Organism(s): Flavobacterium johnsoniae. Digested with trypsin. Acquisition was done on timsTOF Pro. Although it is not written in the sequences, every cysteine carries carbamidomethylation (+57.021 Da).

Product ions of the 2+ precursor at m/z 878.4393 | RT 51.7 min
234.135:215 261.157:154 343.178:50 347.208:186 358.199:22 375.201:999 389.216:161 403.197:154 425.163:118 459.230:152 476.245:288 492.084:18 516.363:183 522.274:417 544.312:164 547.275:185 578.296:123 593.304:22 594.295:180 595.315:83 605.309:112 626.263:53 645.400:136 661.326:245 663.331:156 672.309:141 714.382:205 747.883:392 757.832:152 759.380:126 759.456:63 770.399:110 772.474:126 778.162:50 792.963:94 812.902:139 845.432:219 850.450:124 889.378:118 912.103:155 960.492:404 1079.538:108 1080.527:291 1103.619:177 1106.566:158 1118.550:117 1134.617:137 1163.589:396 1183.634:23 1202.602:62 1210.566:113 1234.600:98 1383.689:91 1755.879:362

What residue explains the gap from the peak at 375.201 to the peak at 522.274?
Gap 147.073: phenylalanine (F), residue mass 147.068.

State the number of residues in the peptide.
16 residues.

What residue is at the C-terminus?
Lysine, written K.

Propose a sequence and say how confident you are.
NFIFAGFNALNAAEEK (very strong, 99%)

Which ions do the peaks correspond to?
347.21 a3+ | 375.20 b3+ | 389.22 internal-IFAG | 522.27 b4+ | 547.28 y5+ | 593.30 b5+ | 661.33 y6+ | 747.88 y14++ | 812.90 y15-NH3++ | 845.43 y8+ | 1106.57 y10+ | 1163.59 y11+ | 1234.60 y12+ | 1755.88 precursor+

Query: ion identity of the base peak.
m/z 375.201 is b3+: the first 3 residues (NFI), charge 1+.

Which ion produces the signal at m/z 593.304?
The identity of the m/z 593.304 peak is b5+: the first 5 residues (NFIFA), charge 1+.

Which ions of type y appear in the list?
y5, y6, y8, y10, y11, y12 and y14.

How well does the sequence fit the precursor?
theoretical_mz=878.4387; error=+0.7 ppm.